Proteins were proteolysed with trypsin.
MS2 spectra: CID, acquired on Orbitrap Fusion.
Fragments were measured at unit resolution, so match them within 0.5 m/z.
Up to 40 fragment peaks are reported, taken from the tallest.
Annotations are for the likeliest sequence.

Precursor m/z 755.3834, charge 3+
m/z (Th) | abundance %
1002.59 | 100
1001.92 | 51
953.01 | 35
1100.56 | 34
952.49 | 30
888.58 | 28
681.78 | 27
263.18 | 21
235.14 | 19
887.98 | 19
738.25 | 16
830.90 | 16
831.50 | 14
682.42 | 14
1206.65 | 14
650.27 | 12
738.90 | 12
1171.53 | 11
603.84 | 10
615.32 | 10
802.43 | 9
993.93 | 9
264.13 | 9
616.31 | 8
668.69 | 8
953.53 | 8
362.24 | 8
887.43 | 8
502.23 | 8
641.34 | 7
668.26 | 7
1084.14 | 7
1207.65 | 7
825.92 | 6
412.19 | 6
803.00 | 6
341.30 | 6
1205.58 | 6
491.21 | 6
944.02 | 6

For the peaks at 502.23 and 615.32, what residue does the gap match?
Peak-to-peak difference 113.09; matches leucine or isoleucine (L/I), residue mass 113.08.

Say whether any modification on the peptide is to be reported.
Yes. Modification entry: carbamidomethylation on C13.

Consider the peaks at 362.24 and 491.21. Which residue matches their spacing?
Observed 128.97, residue mass 129.04, matched to glutamate (E).

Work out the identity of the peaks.
502.23: y4
615.32: y5
1205.58: y10
681.78: y11++
738.25: y12++
830.90: y14++
887.43: y15++
1001.92: y17++
668.26: y17+++
263.18: b2
362.24: b3
491.21: b4
235.14: a2

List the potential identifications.
VYVENGQLRPFSC[+57.0215]VIETPR
Est. probability: 99%